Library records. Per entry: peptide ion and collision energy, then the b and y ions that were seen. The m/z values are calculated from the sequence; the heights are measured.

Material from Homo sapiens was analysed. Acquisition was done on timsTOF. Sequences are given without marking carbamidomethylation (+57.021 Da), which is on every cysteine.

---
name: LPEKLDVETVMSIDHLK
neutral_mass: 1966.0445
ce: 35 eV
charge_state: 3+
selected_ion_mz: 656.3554
mz_values: [397.256,512.283,513.279,581.366,625.367,636.337,696.393,712.399,795.461,814.440,843.439,854.435,878.961,924.504,942.508,1025.551,1043.555,1172.598]
intensity_values: [81,76,100,56,50,86,32,92,50,53,39,60,41,23,84,79,9,82]
annotation: ["y3+","y4+","b9++","b5+","y5+","y11++","b6+","y6+","b7+","y14++","y7+","b15++","y15++","b8+","y8+","b9+","y9+","y10+"]

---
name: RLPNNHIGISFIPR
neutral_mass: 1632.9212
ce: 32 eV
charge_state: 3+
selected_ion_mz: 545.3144
mz_values: [272.172,366.699,366.724,385.256,423.241,451.751,481.288,532.324,551.809,577.327,595.331,619.356,634.349,682.875,732.390,732.440,739.417,789.462,902.546]
intensity_values: [100,26,12,37,38,33,26,17,32,9,34,26,18,31,35,21,14,82,31]
annotation: ["y2+","b6++","y6++","y3+","b7++","b8++","b4+","y4+","b10++","y10++","b5+","y5+","y11++","y12++","b6+","y6+","y13++","y7+","y8+"]

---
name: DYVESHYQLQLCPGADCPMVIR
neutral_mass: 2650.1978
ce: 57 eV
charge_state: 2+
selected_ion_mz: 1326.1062
mz_values: [594.241,731.299,775.395,894.363,1115.534,1135.505,1275.564]
intensity_values: [97,100,63,73,87,72,35]
annotation: ["b5+","b6+","y6+","b7+","y10+","b9+","y11+"]

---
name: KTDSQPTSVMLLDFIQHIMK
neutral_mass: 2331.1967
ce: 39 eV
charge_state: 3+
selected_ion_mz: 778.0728
mz_values: [278.153,458.757,560.267,629.355,656.355,708.856,769.439,845.400,916.507,944.468,1031.534,1075.509,1144.618,1188.593]
intensity_values: [100,74,65,42,86,97,29,23,28,65,41,37,25,34]
annotation: ["y2+","y7++","b5+","y10++","y5+","b13++","y6+","b8+","y7+","b9+","y8+","b10+","y9+","b11+"]

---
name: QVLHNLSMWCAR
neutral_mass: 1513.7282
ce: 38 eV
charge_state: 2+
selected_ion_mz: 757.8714
mz_values: [341.218,478.277,592.266,592.320,705.404,723.307,792.436,810.339,923.423,1037.466,1287.609]
intensity_values: [56,34,84,73,84,48,54,71,100,60,22]
annotation: ["b3+","b4+","y4+","b5+","b6+","y5+","b7+","y6+","y7+","y8+","y10+"]

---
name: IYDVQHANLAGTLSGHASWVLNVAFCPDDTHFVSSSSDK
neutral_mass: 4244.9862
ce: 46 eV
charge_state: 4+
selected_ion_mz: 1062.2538
mz_values: [392.182,523.236,610.268,619.309,709.336,711.313,839.421,856.405,864.862,918.455,1006.936,1054.532,1061.029,1063.478,1113.013,1174.593,1259.646,1421.618,1581.649]
intensity_values: [44,73,92,91,86,55,42,89,47,41,79,48,44,81,100,60,57,55,87]
annotation: ["b3+","y5+","y6+","b5+","y7+","y13++","b16++","y8+","y15++","b18++","y18++","b9+","b20++","y19++","y20++","b22++","b24++","y13+","y14+"]

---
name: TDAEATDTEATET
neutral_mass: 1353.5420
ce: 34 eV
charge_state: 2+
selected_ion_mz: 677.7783
mz_values: [249.108,350.156,417.162,421.193,488.199,589.246,704.273,766.310,805.321,867.358,934.364,938.395,1005.401,1106.448]
intensity_values: [86,24,27,17,39,100,37,40,6,42,36,42,49,33]
annotation: ["y2+","y3+","b4+","y4+","b5+","b6+","b7+","y7+","b8+","y8+","b9+","y9+","b10+","b11+"]

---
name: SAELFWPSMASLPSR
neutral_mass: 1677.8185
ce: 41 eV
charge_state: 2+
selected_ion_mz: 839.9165
mz_values: [288.119,359.204,401.203,548.271,559.320,734.351,831.404,848.429,945.482,1131.562,1278.630]
intensity_values: [33,100,71,59,89,61,27,57,75,86,45]
annotation: ["b3+","y3+","b4+","b5+","y5+","b6+","b7+","y8+","y9+","y10+","y11+"]

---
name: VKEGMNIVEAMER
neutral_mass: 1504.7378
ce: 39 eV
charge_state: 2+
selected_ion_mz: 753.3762
mz_values: [228.171,304.162,357.213,414.235,435.202,506.239,545.275,635.282,659.318,734.350,772.402,847.434,871.471,961.477,1000.513,1071.550,1092.518,1149.539,1202.591,1278.582,1331.633,1406.677]
intensity_values: [6,7,40,5,11,48,23,61,20,100,24,40,11,58,5,3,11,30,4,43,4,3]
annotation: ["b2+","y2+","b3+","b4+","y3+","y4+","b5+","y5+","b6+","y6+","b7+","y7+","b8+","y8+","b9+","b10+","y9+","y10+","b11+","y11+","b12+","y12+"]

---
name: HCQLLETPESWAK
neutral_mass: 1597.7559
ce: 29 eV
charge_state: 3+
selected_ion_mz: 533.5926
mz_values: [426.155,491.261,539.240,620.304,652.324,717.357,781.366,818.404]
intensity_values: [75,41,100,34,66,99,93,100]
annotation: ["b3+","y4+","b4+","y5+","b5+","y6+","b6+","y7+"]

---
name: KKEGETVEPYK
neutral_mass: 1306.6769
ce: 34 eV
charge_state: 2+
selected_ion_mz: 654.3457
mz_values: [257.197,310.176,386.240,407.229,443.261,536.271,572.304,635.340,673.352,736.388,772.420,865.430,901.463,922.452,998.515,1051.494,1161.579,1179.589]
intensity_values: [27,25,20,100,19,21,35,46,31,10,27,10,37,29,10,30,28,16]
annotation: ["b2+","y2+","b3+","y3+","b4+","y4+","b5+","y5+","b6+","y6+","b7+","y7+","b8+","y8+","b9+","y9+","b10+","y10+"]

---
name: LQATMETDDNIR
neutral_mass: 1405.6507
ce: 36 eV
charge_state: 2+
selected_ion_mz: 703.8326
mz_values: [242.150,313.187,402.246,414.235,517.273,545.275,674.318,733.348,862.390,993.431,1094.478,1165.515]
intensity_values: [82,100,71,37,37,46,29,48,55,31,35,44]
annotation: ["b2+","b3+","y3+","b4+","y4+","b5+","b6+","y6+","y7+","y8+","y9+","y10+"]